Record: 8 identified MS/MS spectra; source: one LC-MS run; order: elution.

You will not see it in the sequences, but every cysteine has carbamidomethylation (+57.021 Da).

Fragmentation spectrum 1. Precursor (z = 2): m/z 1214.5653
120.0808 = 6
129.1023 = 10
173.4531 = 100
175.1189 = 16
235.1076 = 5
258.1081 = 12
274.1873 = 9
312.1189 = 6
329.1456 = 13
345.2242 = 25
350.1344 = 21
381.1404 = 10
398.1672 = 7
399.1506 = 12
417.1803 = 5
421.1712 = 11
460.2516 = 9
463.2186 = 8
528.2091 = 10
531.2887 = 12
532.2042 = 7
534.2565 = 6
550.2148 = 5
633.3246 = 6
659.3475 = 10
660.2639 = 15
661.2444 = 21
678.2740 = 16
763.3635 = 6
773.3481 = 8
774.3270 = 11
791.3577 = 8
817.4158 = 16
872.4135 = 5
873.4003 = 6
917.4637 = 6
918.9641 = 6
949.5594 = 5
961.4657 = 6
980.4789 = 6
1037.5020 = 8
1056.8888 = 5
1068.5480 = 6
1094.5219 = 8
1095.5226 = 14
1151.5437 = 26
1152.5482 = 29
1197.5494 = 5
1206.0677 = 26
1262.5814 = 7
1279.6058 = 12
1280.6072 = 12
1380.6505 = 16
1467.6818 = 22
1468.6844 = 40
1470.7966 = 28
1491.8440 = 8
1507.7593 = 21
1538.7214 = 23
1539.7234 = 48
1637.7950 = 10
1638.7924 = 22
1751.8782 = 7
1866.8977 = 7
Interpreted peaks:
- 175.1189: y1 +R
- 274.1873: y2 +V
- 345.2242: y3 +A
- 460.2516: y4 +D
- 531.2887: y5 +A
- 659.3475: y6 +Q
- 817.4158: y8 +SA
- 980.4789: y9 +Y
- 1037.5020: y10 +G
- 1094.5219: y11 +G
- 1151.5437: y12 +G
- 1279.6058: y13 +Q
- 1380.6505: y14 +T
- 1467.6818: y15 +S
- 1538.7214: y16 +A
- 1637.7950: y17 +V
- 258.1081: b2 +QE
- 329.1456: b3 +A
- 678.2740: b6 +SFD
- 791.3577: b7 +I
- 961.4657: b9 +VA
- 1262.5814: y13-17
- 312.1189: b3-17
- 398.1672: b4-18
- 399.1506: b4-17
- 660.2639: b6-18
- 661.2444: b6-17
- 773.3481: b7-18
- 774.3270: b7-17
- 872.4135: b8-18
- 873.4003: b8-17
- 763.3635: a7
- 1206.0677: prec-17^2+
- 235.1076: int(SF)
- 350.1344: int(SFD)
- 421.1712: int(ASFD)
- 463.2186: int(SFDI)
- 120.0808: immonium F
- 1152.5482: y12 isotope
- 1280.6072: y13 isotope
Peptide: QEASFDIVASTQGGGYSAQADAVR, very likely
Modifications: none
Backbone bonds with an ion: 19 of 23
Order not shown by the fragments: Q1-E2, S4-D6, S17-A18

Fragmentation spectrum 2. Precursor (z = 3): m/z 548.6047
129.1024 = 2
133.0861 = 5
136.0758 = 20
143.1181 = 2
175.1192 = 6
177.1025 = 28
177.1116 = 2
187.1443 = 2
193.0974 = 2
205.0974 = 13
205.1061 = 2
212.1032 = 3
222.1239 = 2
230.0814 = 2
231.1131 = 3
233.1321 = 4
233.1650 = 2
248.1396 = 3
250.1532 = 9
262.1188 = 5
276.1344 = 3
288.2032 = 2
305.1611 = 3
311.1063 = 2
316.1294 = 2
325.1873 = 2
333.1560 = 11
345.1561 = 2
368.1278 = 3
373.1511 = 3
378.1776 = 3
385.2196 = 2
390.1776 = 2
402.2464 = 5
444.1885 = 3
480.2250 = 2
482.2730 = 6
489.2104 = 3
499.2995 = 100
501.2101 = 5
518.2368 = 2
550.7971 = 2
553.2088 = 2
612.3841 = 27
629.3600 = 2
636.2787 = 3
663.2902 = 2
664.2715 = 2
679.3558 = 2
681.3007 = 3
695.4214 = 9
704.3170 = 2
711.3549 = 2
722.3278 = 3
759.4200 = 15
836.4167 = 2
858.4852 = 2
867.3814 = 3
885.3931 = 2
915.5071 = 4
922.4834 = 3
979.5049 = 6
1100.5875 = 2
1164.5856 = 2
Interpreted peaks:
- 175.1192: y1 +R
- 288.2032: y2 +I
- 402.2464: y3 +N
- 499.2995: y4 +P
- 250.1532: y4^2+
- 612.3841: y5 +I
- 759.4200: y6 +M[+15.9949]
- 922.4834: y7 +Y
- 979.5049: y8 +G
- 1164.5856: y11 +GGA
- 205.0974: b2 +GF
- 333.1560: b3 +Q
- 480.2250: b4 +F
- 722.3278: b8
- 885.3931: b9 +Y
- 385.2196: y3-17
- 482.2730: y4-17
- 695.4214: y6-64
- 858.4852: y7-64
- 915.5071: y8-64
- 1100.5875: y11-64
- 316.1294: b3-17
- 704.3170: b8-18
- 867.3814: b9-18
- 177.1025: a2
- 305.1611: a3
- 212.1032: int(PN)
- 248.1396: int(FQ-28)
- 262.1188: int(FGG)
- 276.1344: int(FQ)
- 311.1063: int(YM[+15.9949])
- 325.1873: int(IPN)
- 368.1278: int(GYM[+15.9949])
- 390.1776: int(QFGG)
- 136.0758: immonium Y
Peptide: GFQFGGAGYM[+15.9949]IPNIR, near certain
Modifications: oxidation on M10
Backbone bonds with an ion: 11 of 14
Order not shown by the fragments: G1-F2, G5-A7

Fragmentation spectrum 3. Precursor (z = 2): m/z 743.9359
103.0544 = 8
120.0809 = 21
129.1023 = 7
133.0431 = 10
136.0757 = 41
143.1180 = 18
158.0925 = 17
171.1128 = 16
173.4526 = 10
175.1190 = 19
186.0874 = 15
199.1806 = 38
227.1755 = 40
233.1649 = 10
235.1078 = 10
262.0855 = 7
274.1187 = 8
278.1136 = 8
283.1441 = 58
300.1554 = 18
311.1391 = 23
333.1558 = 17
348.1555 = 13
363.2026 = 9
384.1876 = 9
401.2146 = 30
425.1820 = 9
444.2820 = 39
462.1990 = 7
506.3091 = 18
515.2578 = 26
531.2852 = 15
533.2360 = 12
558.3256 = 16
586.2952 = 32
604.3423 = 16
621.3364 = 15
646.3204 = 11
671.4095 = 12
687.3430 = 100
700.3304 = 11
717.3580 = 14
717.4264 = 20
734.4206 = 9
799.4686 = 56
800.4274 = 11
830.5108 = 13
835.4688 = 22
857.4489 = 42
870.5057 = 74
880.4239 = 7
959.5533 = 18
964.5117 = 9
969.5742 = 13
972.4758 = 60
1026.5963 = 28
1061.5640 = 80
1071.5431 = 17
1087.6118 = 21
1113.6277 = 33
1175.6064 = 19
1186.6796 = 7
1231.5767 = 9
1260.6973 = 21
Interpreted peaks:
- 444.2820: y4
- 558.3256: y5 +N
- 671.4095: y6 +L
- 799.4686: y8 +GA
- 870.5057: y9 +A
- 969.5742: y10 +V
- 1026.5963: y11 +G
- 1113.6277: y12 +S
- 1260.6973: y13 +F
- 227.1755: b2 +LL
- 129.1023: y1-18
- 199.1806: a2
- 120.0809: immonium F
Peptide: LLFSGVAGALNPSLK, near certain
Modifications: none
Backbone bonds with an ion: 9 of 14
Order not shown by the fragments: G8-A9, P12-K15
Likely co-fragmented peptide: FYNPETLDFLAR (2+, m/z 743.37): y1 175.1190, b2 311.1391, b3 425.1820, y4 506.3091, y5 621.3364, y6 734.4206, y7 835.4688, y8 964.5117, y9 1061.5640, y10 1175.6064

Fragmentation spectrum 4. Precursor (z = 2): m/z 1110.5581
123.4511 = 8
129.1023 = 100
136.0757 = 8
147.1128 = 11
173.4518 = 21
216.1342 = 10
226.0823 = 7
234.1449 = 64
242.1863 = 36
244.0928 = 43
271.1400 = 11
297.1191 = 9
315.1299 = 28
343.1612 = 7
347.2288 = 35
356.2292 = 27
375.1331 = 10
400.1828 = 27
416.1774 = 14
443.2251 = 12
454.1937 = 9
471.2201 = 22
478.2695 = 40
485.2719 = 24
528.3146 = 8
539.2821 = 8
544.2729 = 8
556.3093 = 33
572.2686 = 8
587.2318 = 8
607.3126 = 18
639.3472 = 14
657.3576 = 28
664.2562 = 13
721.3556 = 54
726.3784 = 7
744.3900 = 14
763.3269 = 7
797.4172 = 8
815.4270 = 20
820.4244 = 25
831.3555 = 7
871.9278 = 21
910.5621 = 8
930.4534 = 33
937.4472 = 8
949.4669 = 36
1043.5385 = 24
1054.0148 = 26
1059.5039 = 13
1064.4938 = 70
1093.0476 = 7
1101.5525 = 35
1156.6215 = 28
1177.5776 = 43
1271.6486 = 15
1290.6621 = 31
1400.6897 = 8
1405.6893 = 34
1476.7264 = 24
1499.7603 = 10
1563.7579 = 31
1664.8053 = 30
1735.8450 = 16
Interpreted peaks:
- 147.1128: y1 +K
- 234.1449: y2 +S
- 347.2288: y3 +I
- 478.2695: y4 +M
- 607.3126: y5 +E
- 721.3556: y6 +N
- 820.4244: y7 +V
- 949.4669: y8 +E
- 1064.4938: y9 +D
- 1177.5776: y10 +I
- 1290.6621: y11 +L
- 1405.6893: y12 +D
- 1476.7264: y13 +A
- 1563.7579: y14 +S
- 1664.8053: y15 +T
- 1735.8450: y16 +A
- 1054.0148: y19^2+ +KNE
- 242.1863: b2 +IK
- 356.2292: b3 +N
- 485.2719: b4 +E
- 556.3093: b5 +A
- 657.3576: b6 +T
- 744.3900: b7 +S
- 815.4270: b8 +A
- 930.4534: b9 +D
- 1043.5385: b10 +L
- 1156.6215: b11 +I
- 1271.6486: b12 +D
- 1400.6897: b13 +E
- 1499.7603: b14 +V
- 871.9278: b16^2+ +NE
- 937.4472: b17^2+ +M
- 129.1023: y1-18
- 216.1342: y2-18
- 539.2821: b5-17
- 639.3472: b6-18
- 726.3784: b7-18
- 797.4172: b8-18
- 528.3146: a5
- 1101.5525: prec-18^2+
- 226.0823: int(NE-18)
- 244.0928: int(NE)
- 297.1191: int(NEA-18)
- 315.1299: int(NEA)
- 343.1612: int(EVN)
- 375.1331: int(NEM)
- 416.1774: int(NEAT)
- 443.2251: int(KNEA)
Peptide: IKNEATSADLIDEVNEMISK, near certain
Modifications: none
Backbone bonds with an ion: 19 of 19
Order not shown by the fragments: none

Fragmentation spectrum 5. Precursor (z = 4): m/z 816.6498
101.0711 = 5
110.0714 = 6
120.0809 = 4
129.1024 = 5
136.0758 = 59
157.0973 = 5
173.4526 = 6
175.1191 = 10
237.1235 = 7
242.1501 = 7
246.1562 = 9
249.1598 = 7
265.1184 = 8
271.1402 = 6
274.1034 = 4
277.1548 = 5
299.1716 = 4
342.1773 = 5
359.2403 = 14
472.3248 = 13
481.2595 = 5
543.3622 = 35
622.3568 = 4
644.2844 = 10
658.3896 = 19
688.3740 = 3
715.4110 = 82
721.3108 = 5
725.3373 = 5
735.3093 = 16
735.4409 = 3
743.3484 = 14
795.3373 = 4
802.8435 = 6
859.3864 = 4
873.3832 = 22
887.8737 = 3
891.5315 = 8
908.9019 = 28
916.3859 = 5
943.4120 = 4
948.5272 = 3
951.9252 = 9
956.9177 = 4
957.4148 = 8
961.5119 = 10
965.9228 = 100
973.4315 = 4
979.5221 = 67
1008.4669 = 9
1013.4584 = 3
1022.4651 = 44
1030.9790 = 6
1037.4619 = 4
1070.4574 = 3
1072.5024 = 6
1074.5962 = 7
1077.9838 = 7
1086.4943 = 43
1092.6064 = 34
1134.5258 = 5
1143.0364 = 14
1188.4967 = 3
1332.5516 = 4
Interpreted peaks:
- 175.1191: y1 +R
- 246.1562: y2 +A
- 359.2403: y3 +L
- 472.3248: y4 +L
- 543.3622: y5 +A
- 658.3896: y6 +D
- 715.4110: y7 +G
- 979.5221: y9 +YT
- 1092.6064: y10 +L
- 157.0973: b2 +VG
- 271.1402: b3 +N
- 342.1773: b4 +A
- 743.3484: b7 +YTH
- 1070.4574: b10 +PDD
- 1332.5516: b12 +FD
- 735.3093: b13^2+ +H
- 873.3832: b15^2+ +YI
- 908.9019: b16^2+ +A
- 965.9228: b17^2+ +N
- 644.2844: b17^3+
- 1022.4651: b18^2+ +I
- 1086.4943: b19^2+ +Q
- 1143.0364: b20^2+ +L
- 961.5119: y9-18
- 481.2595: y9-18^2+
- 1074.5962: y10-18
- 725.3373: b7-18
- 956.9177: b17-18^2+
- 957.4148: b17-17^2+
- 1013.4584: b18-18^2+
- 1077.9838: b19-17^2+
- 1134.5258: b20-17^2+
- 129.1024: a2
- 237.1235: int(YT-28)
- 242.1501: int(IQ)
- 249.1598: int(YI-28)
- 265.1184: int(YT)
- 274.1034: int(TGD)
- 277.1548: int(YI)
- 299.1716: int(IAN)
- 101.0711: immonium Q
- 110.0714: immonium H
- 120.0809: immonium F
- 136.0758: immonium Y
Peptide: VGNAYTHPDDFDHYIANIQLYTGDALLAR, near certain
Modifications: none
Backbone bonds with an ion: 20 of 28
Order not shown by the fragments: V1-G2, Y5-H7, P8-D10, F11-D12, Y14-I15, Y21-T22

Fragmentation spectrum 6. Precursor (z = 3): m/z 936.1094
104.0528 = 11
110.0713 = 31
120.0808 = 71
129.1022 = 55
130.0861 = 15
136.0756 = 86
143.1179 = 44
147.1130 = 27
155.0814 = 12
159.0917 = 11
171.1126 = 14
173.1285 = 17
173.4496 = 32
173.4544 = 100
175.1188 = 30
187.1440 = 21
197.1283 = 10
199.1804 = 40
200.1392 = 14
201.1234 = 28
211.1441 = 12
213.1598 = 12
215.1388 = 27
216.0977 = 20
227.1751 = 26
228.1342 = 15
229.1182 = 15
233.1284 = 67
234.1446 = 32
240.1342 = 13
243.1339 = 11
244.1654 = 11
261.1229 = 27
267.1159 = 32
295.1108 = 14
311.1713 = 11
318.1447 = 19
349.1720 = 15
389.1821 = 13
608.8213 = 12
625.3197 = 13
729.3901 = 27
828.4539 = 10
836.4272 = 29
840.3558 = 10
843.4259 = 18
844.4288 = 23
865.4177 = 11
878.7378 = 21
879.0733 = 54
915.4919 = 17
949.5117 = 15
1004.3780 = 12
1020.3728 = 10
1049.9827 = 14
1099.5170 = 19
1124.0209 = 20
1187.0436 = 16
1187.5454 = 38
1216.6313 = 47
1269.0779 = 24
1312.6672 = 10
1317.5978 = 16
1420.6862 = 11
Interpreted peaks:
- 175.1188: y1 +R
- 729.3901: y7
- 828.4539: y8 +V
- 915.4919: y9 +S
- 1216.6313: y12 +PGF
- 608.8213: y12^2+
- 216.0977: b2 +NT
- 228.1342: y4-17^2+
- 311.1713: b3-18
- 389.1821: int(PGFS)
- 104.0528: immonium M
- 120.0808: immonium F
- 136.0756: immonium Y
Peptide: NTINDTFM[+15.9949]VNYNFPGFSVGEASPLR, very likely
Modifications: oxidation on M8
Backbone bonds with an ion: 6 of 24
Order not shown by the fragments: N1-T2, I3-F13, P14-F16, G19-L24

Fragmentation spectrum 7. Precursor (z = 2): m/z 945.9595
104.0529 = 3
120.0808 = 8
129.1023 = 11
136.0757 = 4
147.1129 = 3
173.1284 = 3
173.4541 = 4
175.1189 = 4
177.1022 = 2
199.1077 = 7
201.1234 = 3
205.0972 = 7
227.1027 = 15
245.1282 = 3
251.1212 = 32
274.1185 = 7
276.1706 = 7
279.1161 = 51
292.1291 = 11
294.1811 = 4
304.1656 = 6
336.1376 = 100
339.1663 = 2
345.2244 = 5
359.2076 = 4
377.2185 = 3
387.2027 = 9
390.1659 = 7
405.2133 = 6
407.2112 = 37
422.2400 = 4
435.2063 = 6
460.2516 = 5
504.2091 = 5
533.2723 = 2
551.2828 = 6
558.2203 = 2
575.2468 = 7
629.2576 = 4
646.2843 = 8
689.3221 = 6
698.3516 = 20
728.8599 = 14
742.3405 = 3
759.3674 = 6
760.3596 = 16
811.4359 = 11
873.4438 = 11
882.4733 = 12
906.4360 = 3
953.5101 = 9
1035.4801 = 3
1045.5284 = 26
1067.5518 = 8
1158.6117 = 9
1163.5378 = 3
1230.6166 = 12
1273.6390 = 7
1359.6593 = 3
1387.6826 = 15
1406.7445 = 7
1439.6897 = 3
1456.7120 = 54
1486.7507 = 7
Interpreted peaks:
- 147.1129: y1 +K
- 294.1811: y2 +F
- 422.2400: y3 +Q
- 551.2828: y4 +E
- 698.3516: y5 +F
- 811.4359: y6 +I
- 882.4733: y7 +A
- 953.5101: y8 +A
- 1067.5518: y9 +N
- 1230.6166: y10 +Y
- 1359.6593: y11 +E
- 1456.7120: y12 +P
- 728.8599: y12^2+
- 279.1161: b2 +MF
- 336.1376: b3 +G
- 435.2063: b4 +V
- 129.1023: y1-18
- 276.1706: y2-18
- 405.2133: y3-17
- 533.2723: y4-18
- 1439.6897: y12-17
- 251.1212: a2
- 407.2112: a4
- 177.1022: int(FG-28)
- 199.1077: int(PE-28)
- 205.0972: int(FG)
- 227.1027: int(PE)
- 304.1656: int(FGV)
- 390.1659: int(PEY)
- 504.2091: int(PEYN)
- 575.2468: int(PEYNA)
- 646.2843: int(PEYNAA)
- 104.0529: immonium M
- 120.0808: immonium F
- 136.0757: immonium Y
Peptide: MFGVPEYNAAIFEQFK, near certain
Modifications: none
Backbone bonds with an ion: 14 of 15
Order not shown by the fragments: M1-F2

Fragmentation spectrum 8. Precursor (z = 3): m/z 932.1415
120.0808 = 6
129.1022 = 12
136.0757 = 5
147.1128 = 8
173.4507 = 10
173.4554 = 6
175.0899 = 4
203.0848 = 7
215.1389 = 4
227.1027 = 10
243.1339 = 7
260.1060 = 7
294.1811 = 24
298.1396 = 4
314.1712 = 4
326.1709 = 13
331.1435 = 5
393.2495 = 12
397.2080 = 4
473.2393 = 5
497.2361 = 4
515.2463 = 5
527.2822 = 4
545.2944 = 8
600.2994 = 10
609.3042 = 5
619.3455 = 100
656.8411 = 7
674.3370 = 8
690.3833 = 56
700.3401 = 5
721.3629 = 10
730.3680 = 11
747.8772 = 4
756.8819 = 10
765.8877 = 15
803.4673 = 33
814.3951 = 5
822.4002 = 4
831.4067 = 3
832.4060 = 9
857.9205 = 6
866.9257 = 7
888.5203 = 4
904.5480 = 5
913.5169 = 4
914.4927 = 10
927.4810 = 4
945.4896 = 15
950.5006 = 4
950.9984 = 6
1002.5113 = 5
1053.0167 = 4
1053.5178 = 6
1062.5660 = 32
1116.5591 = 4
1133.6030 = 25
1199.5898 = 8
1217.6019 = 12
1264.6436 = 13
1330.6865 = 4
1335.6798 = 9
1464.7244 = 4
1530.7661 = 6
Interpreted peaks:
- 147.1128: y1 +K
- 294.1811: y2 +F
- 393.2495: y3 +V
- 619.3455: y5 +PE
- 690.3833: y6 +A
- 803.4673: y7 +L
- 1062.5660: y9 +MQ
- 1133.6030: y10 +A
- 1264.6436: y11 +M
- 1335.6798: y12 +A
- 1464.7244: y13 +E
- 545.2944: b5
- 674.3370: b6 +E
- 832.4060: b8 +GT
- 945.4896: b9 +I
- 1002.5113: b10 +G
- 1116.5591: b12 +GG
- 1217.6019: b13 +T
- 609.3042: b13^2+
- 1330.6865: b14 +L
- 730.3680: b15^2+ +E
- 1530.7661: b16 +A
- 765.8877: b16^2+
- 831.4067: b17^2+ +M
- 866.9257: b18^2+ +A
- 1053.0167: b21^2+ +MQL
- 129.1022: y1-18
- 913.5169: y8-18
- 914.4927: y8-17
- 227.1027: b2-17
- 527.2822: b5-18
- 814.3951: b8-18
- 927.4810: b9-18
- 1199.5898: b13-18
- 600.2994: b13-18^2+
- 656.8411: b14-18^2+
- 721.3629: b15-18^2+
- 756.8819: b16-18^2+
- 822.4002: b17-18^2+
- 857.9205: b18-18^2+
- 175.0899: int(AM-28)
- 203.0848: int(AM)
- 215.1389: int(TI)
- 243.1339: int(IE)
- 260.1060: int(MQ)
- 298.1396: int(APE)
- 314.1712: int(LEA)
- 326.1709: int(PEV)
- 331.1435: int(AMQ)
- 397.2080: int(APEV)
- 473.2393: int(PEVF)
- 120.0808: immonium F
- 1053.5178: b21^2+ isotope
Peptide: KDTSIEGTIGGGTLEAMAMQLAPEVFK, near certain
Modifications: none
Backbone bonds with an ion: 18 of 26
Order not shown by the fragments: K1-I5, G7-T8, M19-Q20, P23-E24

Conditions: Species listed for the study: Sulfurospirillum multivorans and Sulfurospirillum cavolei NBRC 109482. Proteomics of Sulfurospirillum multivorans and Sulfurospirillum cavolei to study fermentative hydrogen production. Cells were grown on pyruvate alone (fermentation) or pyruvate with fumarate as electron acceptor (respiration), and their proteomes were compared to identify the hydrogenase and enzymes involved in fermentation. Sample conditions: material: cells; extract: crude extract, short SDS gel cleanup. The peptides come from proteins digested with trypsin. Tandem mass spectra were obtained on Orbitrap Fusion by means of HCD fragmentation.